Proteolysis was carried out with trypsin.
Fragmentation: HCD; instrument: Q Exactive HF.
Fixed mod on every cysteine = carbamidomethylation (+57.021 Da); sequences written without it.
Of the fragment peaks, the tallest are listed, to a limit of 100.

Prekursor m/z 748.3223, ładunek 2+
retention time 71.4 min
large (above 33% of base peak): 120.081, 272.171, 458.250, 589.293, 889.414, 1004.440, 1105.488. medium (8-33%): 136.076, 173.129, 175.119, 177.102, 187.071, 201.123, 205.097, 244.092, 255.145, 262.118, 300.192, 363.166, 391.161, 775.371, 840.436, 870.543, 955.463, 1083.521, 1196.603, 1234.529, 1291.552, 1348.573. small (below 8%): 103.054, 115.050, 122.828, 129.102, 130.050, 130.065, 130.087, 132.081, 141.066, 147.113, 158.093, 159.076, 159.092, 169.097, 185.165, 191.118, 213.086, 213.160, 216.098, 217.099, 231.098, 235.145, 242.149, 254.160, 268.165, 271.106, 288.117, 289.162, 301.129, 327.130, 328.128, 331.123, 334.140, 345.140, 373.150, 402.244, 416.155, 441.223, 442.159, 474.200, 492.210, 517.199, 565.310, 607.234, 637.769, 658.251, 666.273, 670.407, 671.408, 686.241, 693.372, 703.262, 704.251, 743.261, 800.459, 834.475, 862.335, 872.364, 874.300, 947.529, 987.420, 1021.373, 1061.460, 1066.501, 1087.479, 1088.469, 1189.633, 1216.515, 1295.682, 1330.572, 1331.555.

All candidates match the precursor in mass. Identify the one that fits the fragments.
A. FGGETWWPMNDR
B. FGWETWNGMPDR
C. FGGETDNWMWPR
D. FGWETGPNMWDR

Answer: C, FGGETDNWMWPR. Counting the matched b and y ions gives 10 for A, 5 for B, 16 for C and 5 for D.

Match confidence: firm
Fragment matches: [(115.050, "internal GG"), (120.081, "imm(F)"), (158.093, "y1-NH3"), (159.076, "internal GE-CO"), (159.092, "imm(W)"), (175.119, "y1"), (177.102, "a2"), (187.071, "internal GE"), (205.097, "b2"), (213.086, "internal ET-H2O"), (231.098, "internal ET"), (244.092, "internal GGE"), (254.160, "y2-H2O"), (255.145, "y2-NH3"), (262.118, "b3"), (272.171, "y2"), (288.117, "internal GET"), (301.129, "internal NW"), (331.123, "internal TDN"), (345.140, "internal GGET"), (363.166, "a4"), (373.150, "b4-H2O"), (391.161, "b4"), (416.155, "internal DNW"), (441.223, "y3-NH3"), (458.250, "y3"), (474.200, "b5-H2O"), (492.210, "b5"), (589.293, "y4"), (607.234, "b6"), (637.769, "y10-NH3^2"), (666.273, "y11-NH3^2"), (703.262, "b7-H2O"), (704.251, "b7-NH3"), (775.371, "y5"), (889.414, "y6"), (987.420, "y7-NH3"), (1004.440, "y7"), (1021.373, "b9-NH3"), (1087.479, "y8-H2O"), (1088.469, "y8-NH3"), (1105.488, "y8"), (1216.515, "y9-H2O"), (1234.529, "y9"), (1291.552, "y10"), (1330.572, "y11-H2O"), (1331.555, "y11-NH3"), (1348.573, "y11")]
Likely also present: SLVLQDFQYINR (2+, m/z 748.40): b2 201.123, y2 289.162, b3 300.192, y3 402.244, y4 565.310, y5 693.372, y6 840.436, y7 955.463, y8 1083.521, y9 1196.603, y10 1295.682